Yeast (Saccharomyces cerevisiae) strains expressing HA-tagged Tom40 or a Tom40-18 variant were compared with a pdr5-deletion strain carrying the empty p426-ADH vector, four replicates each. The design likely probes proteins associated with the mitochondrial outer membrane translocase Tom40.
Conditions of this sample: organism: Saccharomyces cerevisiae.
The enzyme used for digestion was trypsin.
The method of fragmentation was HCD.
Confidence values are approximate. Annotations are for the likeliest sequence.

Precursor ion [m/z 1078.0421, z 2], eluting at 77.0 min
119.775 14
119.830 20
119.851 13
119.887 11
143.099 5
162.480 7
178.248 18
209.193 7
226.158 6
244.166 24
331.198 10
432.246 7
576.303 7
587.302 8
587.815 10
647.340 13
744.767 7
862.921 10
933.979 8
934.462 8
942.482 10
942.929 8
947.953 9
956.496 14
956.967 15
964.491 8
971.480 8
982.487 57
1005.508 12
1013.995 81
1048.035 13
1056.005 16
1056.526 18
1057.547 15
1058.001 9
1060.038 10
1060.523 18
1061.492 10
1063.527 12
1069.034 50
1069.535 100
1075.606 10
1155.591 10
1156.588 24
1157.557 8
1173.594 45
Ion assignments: 244.166 y(2); 331.198 y(3); 432.246 y(4); 576.303 y(6); 647.340 y(7); 982.487 y(10); 971.480 y(18)^2+; 1173.594 b(10); 587.302 b(10)^2+; 1155.591 b(10)-H2O; 1156.588 b(10)-NH3; 947.953 b(18)-NH3^2+; 1069.034 prec-H2O^2+; 1069.535 prec-NH3^2+
Match: GRREEIFGLDTYAAGSTSPK
Chance of being right: 0.90
Alternatives: n/a
Modifications: none | Formula: C93H147N27O32 | Monoisotopic mass: 2154.0705 Da | Precursor error: -0.4 ppm | Intensity explained: 46% | Bond coverage: 7 of 19 | Stretches of unproven order: G1-R2, R3-D10, T11-A13, G15-S16, P19-K20